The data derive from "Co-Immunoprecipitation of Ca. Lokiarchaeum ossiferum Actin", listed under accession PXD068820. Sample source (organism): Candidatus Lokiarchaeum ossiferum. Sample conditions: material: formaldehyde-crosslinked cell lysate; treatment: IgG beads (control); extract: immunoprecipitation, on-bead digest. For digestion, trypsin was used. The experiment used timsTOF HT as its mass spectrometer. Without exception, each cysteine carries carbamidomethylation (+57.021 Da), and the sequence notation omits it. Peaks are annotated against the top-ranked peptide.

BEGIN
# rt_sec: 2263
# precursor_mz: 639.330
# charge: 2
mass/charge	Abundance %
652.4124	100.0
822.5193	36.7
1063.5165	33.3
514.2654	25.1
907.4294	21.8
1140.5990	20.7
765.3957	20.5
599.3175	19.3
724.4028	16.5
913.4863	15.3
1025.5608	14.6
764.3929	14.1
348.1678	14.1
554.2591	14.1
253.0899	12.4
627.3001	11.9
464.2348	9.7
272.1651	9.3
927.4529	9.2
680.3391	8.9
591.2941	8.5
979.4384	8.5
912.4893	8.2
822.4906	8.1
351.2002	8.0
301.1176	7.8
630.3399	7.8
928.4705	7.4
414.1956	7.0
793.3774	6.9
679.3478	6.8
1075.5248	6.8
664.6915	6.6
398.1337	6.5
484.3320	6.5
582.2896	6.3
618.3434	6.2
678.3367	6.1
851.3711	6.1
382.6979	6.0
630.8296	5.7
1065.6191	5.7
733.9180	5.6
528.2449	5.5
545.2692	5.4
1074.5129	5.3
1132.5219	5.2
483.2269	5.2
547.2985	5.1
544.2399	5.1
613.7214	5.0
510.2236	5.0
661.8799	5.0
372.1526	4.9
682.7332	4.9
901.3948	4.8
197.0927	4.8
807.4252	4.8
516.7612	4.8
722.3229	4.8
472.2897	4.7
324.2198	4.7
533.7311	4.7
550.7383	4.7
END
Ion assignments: {"y3": 351.2002, "y4": 514.2654, "y6": 724.4028, "y8": 912.4893, "y9": 1025.5608, "y10": 1140.5990, "b2": 253.0899, "b5": 554.2591, "b7": 764.3929, "b7^2": 382.6979, "b8": 927.4529, "b8^2": 464.2348, "b9": 1074.5129, "y7-18": 807.4252, "b3-18": 348.1678, "b9 M+1": 1075.5248}
ID: HDISTPIYFGK (99%)
Modified residues: none
Elemental formula: C60H88N14O17
Share of listed intensity explained: 27%
Protein: GDP-L-fucose synthase (NEF87_003990, A0ABY6HWA6)
Residues: 79-89
Organism: Candidatus Lokiarchaeum
Neutral mass: 1276.645 Da
Stretches of unproven order: S4-T5, P6-I7, G10-K11